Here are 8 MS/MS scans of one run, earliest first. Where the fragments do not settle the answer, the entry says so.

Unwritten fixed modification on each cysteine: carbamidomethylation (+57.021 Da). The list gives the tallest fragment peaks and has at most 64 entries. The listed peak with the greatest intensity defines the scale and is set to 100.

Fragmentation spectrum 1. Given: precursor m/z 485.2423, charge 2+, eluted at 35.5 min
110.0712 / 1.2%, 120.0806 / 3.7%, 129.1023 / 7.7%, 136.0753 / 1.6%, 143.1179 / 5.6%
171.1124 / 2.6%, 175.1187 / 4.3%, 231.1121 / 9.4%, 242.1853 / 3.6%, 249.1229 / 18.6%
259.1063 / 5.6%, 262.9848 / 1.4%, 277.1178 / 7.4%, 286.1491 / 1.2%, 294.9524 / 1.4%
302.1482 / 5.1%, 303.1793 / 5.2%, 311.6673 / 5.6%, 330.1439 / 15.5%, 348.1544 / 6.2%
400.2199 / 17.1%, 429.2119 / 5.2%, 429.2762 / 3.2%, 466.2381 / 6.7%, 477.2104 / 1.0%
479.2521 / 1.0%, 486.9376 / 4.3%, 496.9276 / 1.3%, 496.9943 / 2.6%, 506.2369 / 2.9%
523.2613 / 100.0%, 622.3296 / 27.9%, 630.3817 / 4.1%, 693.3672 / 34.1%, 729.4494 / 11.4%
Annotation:
- y1 +R, 175.12
- y2 +Q, 303.18
- y3 +Y, 466.24
- y4 +G, 523.26
- y5 +V, 622.33
- y5++, 311.67
- y6 +A, 693.37
- b2 +EF, 277.12
- b3 +A, 348.15
- y2-NH3, 286.15
- y4-NH3, 506.24
- b2-H2O, 259.11
- b3-H2O, 330.14
- b4-H2O, 429.21
- a2, 249.12
- internal-AV-CO, 143.12
- internal-AV, 171.11
- immonium F, 120.08
- immonium Y, 136.08
Top candidate: EFAVGYQR (0.99)
Mods: none | Explained intensity: 77% | Bond coverage: 6 of 7 | Taxon: Homo sapiens

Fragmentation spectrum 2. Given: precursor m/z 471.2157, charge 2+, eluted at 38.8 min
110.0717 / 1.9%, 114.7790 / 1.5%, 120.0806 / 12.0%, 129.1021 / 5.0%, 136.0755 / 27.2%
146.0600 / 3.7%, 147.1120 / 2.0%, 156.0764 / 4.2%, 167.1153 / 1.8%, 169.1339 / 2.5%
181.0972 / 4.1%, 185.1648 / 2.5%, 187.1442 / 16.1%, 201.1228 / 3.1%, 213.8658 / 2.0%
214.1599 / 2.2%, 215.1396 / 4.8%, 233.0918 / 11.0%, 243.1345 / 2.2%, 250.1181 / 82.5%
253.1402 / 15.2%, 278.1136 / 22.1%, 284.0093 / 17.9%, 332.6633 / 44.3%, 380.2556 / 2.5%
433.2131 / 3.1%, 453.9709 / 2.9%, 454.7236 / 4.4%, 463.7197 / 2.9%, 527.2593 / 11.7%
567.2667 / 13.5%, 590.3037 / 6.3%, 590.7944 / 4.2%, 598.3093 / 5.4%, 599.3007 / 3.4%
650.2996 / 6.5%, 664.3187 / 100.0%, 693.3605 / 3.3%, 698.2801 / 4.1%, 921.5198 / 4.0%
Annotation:
- y1 +H, 156.08
- y4 +PWQ, 567.27
- y5 +P, 664.32
- y5++, 332.66
- b2 +NY, 278.11
- a2, 250.12
- immonium H, 110.07
- immonium Y, 136.08
Top candidate: NYPPWQH (0.60); or another sequence or form (0.40)

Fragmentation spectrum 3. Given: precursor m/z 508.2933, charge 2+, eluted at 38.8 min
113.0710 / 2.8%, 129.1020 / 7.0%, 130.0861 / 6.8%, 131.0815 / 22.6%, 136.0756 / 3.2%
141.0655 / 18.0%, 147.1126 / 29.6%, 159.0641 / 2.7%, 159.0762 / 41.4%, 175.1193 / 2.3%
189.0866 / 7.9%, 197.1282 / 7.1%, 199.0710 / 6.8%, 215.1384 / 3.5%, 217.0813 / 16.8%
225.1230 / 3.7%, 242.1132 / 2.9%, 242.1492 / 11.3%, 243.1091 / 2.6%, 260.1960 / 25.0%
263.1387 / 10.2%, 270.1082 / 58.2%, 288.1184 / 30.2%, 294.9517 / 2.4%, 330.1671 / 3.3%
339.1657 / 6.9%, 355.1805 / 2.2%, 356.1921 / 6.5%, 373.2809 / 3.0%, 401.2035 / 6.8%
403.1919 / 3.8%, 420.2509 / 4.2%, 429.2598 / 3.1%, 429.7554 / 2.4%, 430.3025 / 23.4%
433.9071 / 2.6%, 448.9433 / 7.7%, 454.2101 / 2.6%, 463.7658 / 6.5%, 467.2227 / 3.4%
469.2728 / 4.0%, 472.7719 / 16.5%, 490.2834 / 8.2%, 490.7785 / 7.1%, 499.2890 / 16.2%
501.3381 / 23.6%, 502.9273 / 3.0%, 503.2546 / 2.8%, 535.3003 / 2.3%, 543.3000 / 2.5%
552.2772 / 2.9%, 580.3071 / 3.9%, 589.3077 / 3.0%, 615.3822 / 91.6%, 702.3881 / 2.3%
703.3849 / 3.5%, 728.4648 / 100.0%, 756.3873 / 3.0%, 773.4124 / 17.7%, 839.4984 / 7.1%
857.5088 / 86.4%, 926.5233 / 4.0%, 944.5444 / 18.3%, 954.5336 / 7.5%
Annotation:
- y1 +K, 147.11
- y2 +I, 260.20
- y3 +I, 373.28
- y4 +G, 430.30
- y5 +A, 501.34
- y6 +N, 615.38
- y7 +L, 728.46
- y8 +E, 857.51
- y8++, 429.26
- y9 +S, 944.54
- y9++, 472.77
- b2 +AS, 159.08
- b3 +E, 288.12
- b4 +L, 401.20
- b8, 756.39
- y1-H2O, 129.10
- y1-NH3, 130.09
- y8-H2O, 839.50
- y8-H2O++, 420.25
- y9-H2O, 926.52
- y9-H2O++, 463.77
- b2-H2O, 141.07
- b3-H2O, 270.11
- a2, 131.08
- parent-H2O++, 499.29
- internal-SE-CO, 189.09
- internal-SE-H2O, 199.07
- internal-SE, 217.08
- internal-AGI, 242.15
- internal-NAG, 243.11
- internal-SEL, 330.17
- internal-LNAG, 356.19
Top candidate: ASELNAGIIK (0.99)
Mods: none | Explained intensity: 83% | Bond coverage: 9 of 9 | Taxon: Homo sapiens

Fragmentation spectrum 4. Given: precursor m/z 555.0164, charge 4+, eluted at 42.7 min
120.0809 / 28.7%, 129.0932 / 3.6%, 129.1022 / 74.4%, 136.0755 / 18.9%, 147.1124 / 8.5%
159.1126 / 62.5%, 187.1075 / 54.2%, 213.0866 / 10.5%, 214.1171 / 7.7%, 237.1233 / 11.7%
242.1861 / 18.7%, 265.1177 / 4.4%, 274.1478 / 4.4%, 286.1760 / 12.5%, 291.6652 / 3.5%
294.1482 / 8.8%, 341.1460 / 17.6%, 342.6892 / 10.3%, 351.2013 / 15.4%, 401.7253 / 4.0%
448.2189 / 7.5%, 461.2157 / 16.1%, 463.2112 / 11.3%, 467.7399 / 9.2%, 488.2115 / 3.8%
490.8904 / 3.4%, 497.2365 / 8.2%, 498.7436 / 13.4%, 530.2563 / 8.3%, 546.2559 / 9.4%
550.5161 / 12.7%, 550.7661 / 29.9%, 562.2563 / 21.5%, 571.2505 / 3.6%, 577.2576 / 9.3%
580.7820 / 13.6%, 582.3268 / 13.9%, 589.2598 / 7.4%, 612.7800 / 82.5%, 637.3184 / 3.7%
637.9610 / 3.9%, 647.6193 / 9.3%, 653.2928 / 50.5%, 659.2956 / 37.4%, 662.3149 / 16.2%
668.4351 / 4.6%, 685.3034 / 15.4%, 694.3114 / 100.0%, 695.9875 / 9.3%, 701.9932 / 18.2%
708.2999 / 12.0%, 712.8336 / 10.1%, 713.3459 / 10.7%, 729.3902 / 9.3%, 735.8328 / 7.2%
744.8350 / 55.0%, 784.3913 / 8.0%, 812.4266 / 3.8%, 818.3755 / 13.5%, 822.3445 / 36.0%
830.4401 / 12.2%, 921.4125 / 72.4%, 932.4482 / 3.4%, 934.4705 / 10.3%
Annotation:
- y1 +K, 147.11
- y2 +M[+15.9949], 294.15
- y5 +ETI, 637.32
- y6 +F, 784.39
- y9++ +SDH, 562.26
- y10++ +T, 612.78
- y11++ +Y, 694.31
- y11+++, 463.21
- y12++ +T, 744.84
- y13++ +F, 818.38
- y16+++ +PDQ, 659.30
- y17+++ +K, 701.99
- b2 +IK, 242.19
- b5 +PDQ, 582.33
- b5++, 291.67
- b6 +F, 729.39
- b7 +T, 830.44
- y1-H2O, 129.10
- y9-CH4SO++, 530.26
- y10-CH4SO++, 580.78
- y11-CH4SO++, 662.31
- y11-H2O++, 685.30
- y12-CH4SO++, 712.83
- y12-H2O++, 735.83
- b7-H2O, 812.43
- parent-H2O++++, 550.52
- parent-NH3++++, 550.77
- internal-PD, 213.09
- internal-TY-CO, 237.12
- internal-TY, 265.12
- internal-PDQ, 341.15
- internal-PDQF, 488.21
- internal-PDQFT, 589.26
- immonium F, 120.08
- immonium Y, 136.08
Top candidate: IKPDQFTYTSDHFETIM[+15.9949]K (0.99)
Mods: oxidation on M17 | Explained intensity: 60% | Bond coverage: 11 of 17 | Taxon: Homo sapiens

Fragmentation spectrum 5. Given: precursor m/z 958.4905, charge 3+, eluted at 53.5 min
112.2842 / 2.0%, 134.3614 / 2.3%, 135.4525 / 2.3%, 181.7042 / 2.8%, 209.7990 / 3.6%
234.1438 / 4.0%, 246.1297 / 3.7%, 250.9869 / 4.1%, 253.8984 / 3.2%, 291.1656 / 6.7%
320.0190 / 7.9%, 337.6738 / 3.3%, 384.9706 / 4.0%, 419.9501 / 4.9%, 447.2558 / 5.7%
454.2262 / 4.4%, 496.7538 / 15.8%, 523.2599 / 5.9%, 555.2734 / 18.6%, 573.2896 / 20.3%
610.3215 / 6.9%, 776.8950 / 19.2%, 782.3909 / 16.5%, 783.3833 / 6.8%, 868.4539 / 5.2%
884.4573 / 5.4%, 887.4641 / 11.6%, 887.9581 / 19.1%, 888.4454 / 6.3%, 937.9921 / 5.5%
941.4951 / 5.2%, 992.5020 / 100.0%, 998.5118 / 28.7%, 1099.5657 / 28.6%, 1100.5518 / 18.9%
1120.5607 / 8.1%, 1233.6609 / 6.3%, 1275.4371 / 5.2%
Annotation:
- y2 +SK, 234.14
- y3 +G, 291.17
- y5 +GV, 447.26
- y6 +Y, 610.32
- y10, 992.50
- y10++, 496.75
- y11 +Q, 1120.56
- y12 +L, 1233.66
- y15++ +NES, 782.39
- y17++ +PL, 887.46
- y18++ +T, 937.99
- b6, 573.29
- b11, 998.51
- b12 +T, 1099.57
- b6-H2O, 555.27
- y17++ isotope, 887.96
Top candidate: TPTSSVPSAAVTPLNESLQPLGDYGVGSK with an M+1 precursor (0.90)
Mods: none | Explained intensity: 70% | Bond coverage: 11 of 28 | Taxon: Homo sapiens

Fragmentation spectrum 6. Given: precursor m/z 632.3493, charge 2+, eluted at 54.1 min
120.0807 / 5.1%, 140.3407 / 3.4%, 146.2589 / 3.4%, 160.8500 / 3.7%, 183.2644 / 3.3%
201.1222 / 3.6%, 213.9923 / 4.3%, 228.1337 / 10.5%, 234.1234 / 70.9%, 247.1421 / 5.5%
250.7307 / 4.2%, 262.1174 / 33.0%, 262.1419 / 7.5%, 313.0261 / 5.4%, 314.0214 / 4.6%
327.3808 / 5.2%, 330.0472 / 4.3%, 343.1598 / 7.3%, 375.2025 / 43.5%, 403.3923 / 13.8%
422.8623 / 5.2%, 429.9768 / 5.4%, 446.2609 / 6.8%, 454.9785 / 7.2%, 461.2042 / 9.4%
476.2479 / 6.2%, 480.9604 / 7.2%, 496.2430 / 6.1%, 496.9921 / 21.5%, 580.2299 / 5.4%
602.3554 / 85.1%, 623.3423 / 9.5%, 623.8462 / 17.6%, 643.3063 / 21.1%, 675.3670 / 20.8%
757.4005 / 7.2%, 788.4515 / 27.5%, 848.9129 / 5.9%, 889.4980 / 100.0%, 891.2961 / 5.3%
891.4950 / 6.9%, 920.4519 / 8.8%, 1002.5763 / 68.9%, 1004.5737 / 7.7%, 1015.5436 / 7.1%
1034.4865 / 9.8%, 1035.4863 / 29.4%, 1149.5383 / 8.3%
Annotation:
- y2 +DK, 262.14
- y4 +AI, 446.26
- y6 +TQ, 675.37
- y7 +L, 788.45
- y8 +T, 889.50
- b2 +NF, 262.12
- b3 +L, 375.20
- b4 +T, 476.25
- a2, 234.12
- parent-H2O++, 623.34
- immonium F, 120.08
Top candidate: NFLTLTQAIDK (0.99)
Mods: none | Explained intensity: 43% | Bond coverage: 6 of 10 | Taxon: Homo sapiens
Looks chimeric with: LNDYIFSFDK (2+), giving b2 228.13, b3 343.16, y4 496.24, y5 643.31, y8 1034.49

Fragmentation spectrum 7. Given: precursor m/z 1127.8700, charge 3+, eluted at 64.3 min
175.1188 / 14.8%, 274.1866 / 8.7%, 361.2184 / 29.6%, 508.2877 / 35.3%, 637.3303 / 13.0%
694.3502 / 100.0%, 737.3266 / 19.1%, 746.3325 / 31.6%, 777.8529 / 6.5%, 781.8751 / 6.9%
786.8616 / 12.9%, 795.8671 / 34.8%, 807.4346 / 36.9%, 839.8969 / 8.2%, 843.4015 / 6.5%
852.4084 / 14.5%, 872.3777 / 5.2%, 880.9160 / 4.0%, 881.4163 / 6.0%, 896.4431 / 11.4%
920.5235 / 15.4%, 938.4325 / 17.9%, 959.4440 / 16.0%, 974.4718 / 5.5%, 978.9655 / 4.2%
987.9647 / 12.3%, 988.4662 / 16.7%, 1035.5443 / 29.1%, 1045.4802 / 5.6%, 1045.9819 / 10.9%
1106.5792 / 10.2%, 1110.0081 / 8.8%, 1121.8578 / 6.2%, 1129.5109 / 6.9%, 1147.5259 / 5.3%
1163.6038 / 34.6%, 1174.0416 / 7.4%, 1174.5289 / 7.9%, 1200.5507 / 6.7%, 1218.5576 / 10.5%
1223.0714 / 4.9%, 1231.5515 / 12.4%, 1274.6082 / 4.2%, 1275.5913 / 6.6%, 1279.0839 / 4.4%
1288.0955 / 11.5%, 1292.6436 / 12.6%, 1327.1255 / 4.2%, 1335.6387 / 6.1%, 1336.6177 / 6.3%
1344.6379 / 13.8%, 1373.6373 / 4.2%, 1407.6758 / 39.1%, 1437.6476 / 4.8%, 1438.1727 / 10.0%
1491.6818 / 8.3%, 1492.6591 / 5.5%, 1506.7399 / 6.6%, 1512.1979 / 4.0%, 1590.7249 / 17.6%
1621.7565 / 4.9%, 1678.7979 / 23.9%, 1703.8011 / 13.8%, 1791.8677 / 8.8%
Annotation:
- y1 +R, 175.12
- y2 +V, 274.19
- y3 +S, 361.22
- y4 +F, 508.29
- y5 +E, 637.33
- y6 +G, 694.35
- y7 +L, 807.43
- y8 +L, 920.52
- y9 +D, 1035.54
- y10 +A, 1106.58
- y11 +G, 1163.60
- y12 +E, 1292.64
- y13 +D, 1407.68
- y14 +V, 1506.74
- y15 +D, 1621.76
- y16 +G, 1678.80
- y16++, 839.90
- y17 +I, 1791.87
- y17++, 896.44
- b8, 959.44
- b10 +ST, 1147.53
- b11 +A, 1218.56
- b12 +G, 1275.59
- b14++ +SE, 746.33
- b15 +V, 1590.72
- b15++, 795.87
- b16 +I, 1703.80
- b16++, 852.41
- b17++ +G, 880.92
- b18++ +D, 938.43
- b19++ +V, 987.96
- b20++ +D, 1045.48
- b21++ +E, 1110.01
- b23++ +GA, 1174.04
- b24++ +D, 1231.55
- b25++ +L, 1288.10
- b26++ +L, 1344.64
- b28++ +GE, 1437.65
- b10-H2O, 1129.51
- b11-H2O, 1200.55
- b14-H2O++, 737.33
- b15-H2O++, 786.86
- b16-H2O++, 843.40
- b19-H2O++, 978.97
- b25-H2O++, 1279.08
- b26-H2O++, 1335.64
- parent-H2O+++, 1121.86
- b17++ isotope, 881.42
- b19++ isotope, 988.47
- b20++ isotope, 1045.98
Top candidate: TDSLYHELSTAGSEVIGDVDEGADLLGEFSVR (0.99)
Mods: none | Explained intensity: 91% | Bond coverage: 22 of 31 | Taxon: Homo sapiens

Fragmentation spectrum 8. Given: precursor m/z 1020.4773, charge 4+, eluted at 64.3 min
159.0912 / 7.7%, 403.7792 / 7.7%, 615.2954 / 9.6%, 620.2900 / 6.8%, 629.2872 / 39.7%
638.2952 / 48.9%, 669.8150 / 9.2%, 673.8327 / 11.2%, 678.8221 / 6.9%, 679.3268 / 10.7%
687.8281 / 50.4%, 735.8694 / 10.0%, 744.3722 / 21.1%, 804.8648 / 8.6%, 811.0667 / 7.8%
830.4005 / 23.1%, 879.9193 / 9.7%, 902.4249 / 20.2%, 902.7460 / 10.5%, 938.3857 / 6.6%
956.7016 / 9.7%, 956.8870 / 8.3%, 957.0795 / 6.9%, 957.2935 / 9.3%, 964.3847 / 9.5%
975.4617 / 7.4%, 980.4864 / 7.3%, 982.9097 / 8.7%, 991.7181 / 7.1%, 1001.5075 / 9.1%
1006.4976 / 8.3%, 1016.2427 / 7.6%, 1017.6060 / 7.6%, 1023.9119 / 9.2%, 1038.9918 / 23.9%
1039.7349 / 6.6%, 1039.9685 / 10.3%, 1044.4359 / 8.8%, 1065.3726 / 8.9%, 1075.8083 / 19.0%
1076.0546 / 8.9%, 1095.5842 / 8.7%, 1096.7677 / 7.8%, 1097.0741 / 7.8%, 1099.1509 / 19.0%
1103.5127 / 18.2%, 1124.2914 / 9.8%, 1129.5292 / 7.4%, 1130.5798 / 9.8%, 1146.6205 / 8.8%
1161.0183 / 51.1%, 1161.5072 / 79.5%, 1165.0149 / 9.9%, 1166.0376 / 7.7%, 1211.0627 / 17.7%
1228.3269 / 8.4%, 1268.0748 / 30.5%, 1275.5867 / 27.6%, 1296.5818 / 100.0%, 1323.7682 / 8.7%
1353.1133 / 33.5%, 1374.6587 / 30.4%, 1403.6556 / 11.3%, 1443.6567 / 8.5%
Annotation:
- y19++, 1038.99
- y20++ +E, 1103.51
- y21++ +D, 1161.02
- y23++ +DV, 1268.07
- y24++ +G, 1296.58
- y25++ +I, 1353.11
- y25+++, 902.42
- b7, 830.40
- b12, 1275.59
- b12++, 638.30
- b13 +V, 1374.66
- b13++, 687.83
- b14++ +I, 744.37
- b17++ +GDV, 879.92
- y12-H2O, 1403.66
- b12-H2O++, 629.29
- b13-H2O++, 678.82
- b13-H2O++ isotope, 679.33
Top candidate: SLYHELSTAGSEVIGDVDEGADLLGEFSVRDDFFGM[+15.9949]GK (0.60); or another sequence or form (0.40)

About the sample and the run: Organism(s): Homo sapiens. Fragment ions were generated by HCD.